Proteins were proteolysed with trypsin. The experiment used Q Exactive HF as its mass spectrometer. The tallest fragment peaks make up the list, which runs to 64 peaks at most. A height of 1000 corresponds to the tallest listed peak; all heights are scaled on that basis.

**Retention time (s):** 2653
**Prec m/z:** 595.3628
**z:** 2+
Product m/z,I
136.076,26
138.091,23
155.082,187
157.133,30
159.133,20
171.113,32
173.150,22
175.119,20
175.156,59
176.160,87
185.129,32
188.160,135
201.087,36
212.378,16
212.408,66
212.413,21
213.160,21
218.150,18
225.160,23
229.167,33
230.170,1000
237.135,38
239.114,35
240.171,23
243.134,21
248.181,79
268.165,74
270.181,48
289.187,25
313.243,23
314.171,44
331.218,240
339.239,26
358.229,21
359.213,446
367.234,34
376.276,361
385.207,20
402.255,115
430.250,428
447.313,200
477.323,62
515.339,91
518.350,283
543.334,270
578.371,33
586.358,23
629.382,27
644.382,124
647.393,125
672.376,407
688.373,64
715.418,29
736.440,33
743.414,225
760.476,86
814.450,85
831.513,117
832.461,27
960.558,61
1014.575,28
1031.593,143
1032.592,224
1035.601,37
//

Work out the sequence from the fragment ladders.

The 2+ precursor ion, m/z 595.3628, has neutral mass 1188.711 Da.

y fragments, read from the C-terminus, starting with one water and one proton (19.018):
y1 376.276: +357.258 = K(+229.16)
y2 447.313: +71.037 = A
y3 518.350: +71.037 = A
y4 647.393: +129.043 = E
y5 760.476: +113.083 = L/I
y6 831.513: +71.037 = A
Spacing between the final y ion and MH+: 358.21 = E with the terminal +229.16

Take a proton (1.007) as the start and read the b series from the N-terminus:
b1 359.213: +358.206 = E with the terminal +229.16
b2 430.250: +71.037 = A
b3 543.334: +113.084 = L/I
b4 672.376: +129.042 = E
b5 743.414: +71.038 = A
b6 814.450: +71.036 = A
Spacing between the final b ion and MH+ minus water: 357.26 = K(+229.16)

Peptide: [TMT6plex]-EALEAAK[TMT6plex] | calculated mass: 1188.712 Da. These steps cannot tell L from I.

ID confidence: very high
Peak labels:
- 157.133: internal AL-CO
- 185.129: internal AL
- 201.087: internal EA
- 230.170: cleaved tag
- 243.134: internal LE
- 314.171: internal ALE
- 331.218: a1
- 359.213: b1
- 376.276: y1
- 385.207: internal ALEA
- 402.255: a2
- 430.250: b2
- 447.313: y2
- 515.339: a3
- 518.350: y3
- 543.334: b3
- 586.358: precursor-H2O++
- 629.382: y4-H2O
- 644.382: a4
- 647.393: y4
- 672.376: b4
- 715.418: a5
- 743.414: b5
- 760.476: y5
- 814.450: b6
- 831.513: y6